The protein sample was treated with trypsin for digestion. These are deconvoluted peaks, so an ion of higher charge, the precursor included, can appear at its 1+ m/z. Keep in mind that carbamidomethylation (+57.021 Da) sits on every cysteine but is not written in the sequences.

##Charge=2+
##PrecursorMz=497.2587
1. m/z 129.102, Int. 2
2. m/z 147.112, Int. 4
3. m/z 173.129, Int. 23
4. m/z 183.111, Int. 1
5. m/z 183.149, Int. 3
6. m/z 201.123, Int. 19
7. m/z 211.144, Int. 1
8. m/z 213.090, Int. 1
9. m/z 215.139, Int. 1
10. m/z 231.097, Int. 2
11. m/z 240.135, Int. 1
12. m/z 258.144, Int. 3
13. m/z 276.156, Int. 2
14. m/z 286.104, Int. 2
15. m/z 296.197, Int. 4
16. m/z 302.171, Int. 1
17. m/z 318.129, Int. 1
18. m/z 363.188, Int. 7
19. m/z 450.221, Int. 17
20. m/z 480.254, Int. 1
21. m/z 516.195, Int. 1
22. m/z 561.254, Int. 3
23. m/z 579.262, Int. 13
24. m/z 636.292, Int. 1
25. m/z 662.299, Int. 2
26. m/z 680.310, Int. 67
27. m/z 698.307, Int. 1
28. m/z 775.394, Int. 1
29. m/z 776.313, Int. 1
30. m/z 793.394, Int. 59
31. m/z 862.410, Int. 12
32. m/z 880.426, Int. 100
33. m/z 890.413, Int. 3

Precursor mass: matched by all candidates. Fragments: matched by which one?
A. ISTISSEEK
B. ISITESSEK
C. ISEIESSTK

Best fit: B

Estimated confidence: 0.99
Identified fragments:
  880.426 y8+
  680.310 y6+
  793.394 y7+
  173.129 a2+
  201.123 b2+
  450.221 y4+
  579.262 y5+
  862.410 y8-H2O+
  363.188 y3+
  296.197 b3-H2O+
  147.112 y1+
  561.254 y5-H2O+
  258.144 y2-H2O+
  129.102 y1-H2O+
  276.156 y2+
  662.299 y6-H2O+
  231.097 int(TE)
  215.139 int(IT)
  183.111 b2-H2O+
  318.129 int(TES)
  302.171 int(SIT)